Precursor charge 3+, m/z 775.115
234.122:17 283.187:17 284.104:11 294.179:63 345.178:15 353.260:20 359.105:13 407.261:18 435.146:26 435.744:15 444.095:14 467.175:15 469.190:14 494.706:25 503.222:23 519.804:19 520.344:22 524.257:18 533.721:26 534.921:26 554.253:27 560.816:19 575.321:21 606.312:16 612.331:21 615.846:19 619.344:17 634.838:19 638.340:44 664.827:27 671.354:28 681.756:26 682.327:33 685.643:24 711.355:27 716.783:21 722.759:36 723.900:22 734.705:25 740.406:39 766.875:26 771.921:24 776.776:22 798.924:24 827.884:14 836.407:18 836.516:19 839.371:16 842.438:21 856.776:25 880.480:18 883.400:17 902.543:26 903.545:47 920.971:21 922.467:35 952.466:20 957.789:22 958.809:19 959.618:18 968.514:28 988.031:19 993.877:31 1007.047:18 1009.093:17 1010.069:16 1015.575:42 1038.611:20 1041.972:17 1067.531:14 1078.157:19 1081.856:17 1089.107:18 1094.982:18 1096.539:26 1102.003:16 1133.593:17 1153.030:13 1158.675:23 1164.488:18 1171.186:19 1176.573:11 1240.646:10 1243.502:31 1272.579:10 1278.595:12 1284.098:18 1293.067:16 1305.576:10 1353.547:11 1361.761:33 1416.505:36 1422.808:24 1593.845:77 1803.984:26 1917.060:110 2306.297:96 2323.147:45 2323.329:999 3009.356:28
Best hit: VTVIRPTLYNQHGNPLLLFK
Confidence: strong, 90%
Modifications: none
Explained intensity: 45%
Cleavages seen: 8 of 19
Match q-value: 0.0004
Protein: Hydrocephalus-inducing protein (Hydin, Q80W93)
Protein's organism: Mus musculus
Residues whose order the peaks leave open: V1-Q11, P15-L16
Ions assigned:
294.179: y2 +FK
407.261: y3 +L
520.344: y4 +L
1038.611: y9
519.804: y9^2
1422.808: b12
740.406: b13^2 +G
1593.845: b14 +N
1803.984: b16 +PL
1917.060: b17 +L
1015.575: b18^2 +L
1089.107: b19^2 +F
575.321: y10-NH3^2
634.838: b11-NH3^2
1007.047: b18-NH3^2
2323.329: precursor

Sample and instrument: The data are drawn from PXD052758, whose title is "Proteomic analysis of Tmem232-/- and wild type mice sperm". The sample analysed here came from Mus musculus. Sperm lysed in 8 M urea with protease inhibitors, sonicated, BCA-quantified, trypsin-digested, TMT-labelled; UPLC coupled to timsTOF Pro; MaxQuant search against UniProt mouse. Conditions of this sample: material: sperm from caudal epididymis; time: 8 weeks old; multiplexed genotypes: Tmem232 knockout and wild type. The proteins had been digested by trypsin. Mass spectrometer: timsTOF Pro. Peaks come from MaxQuant's processed lists, in which most multiply charged fragments are given as 1+.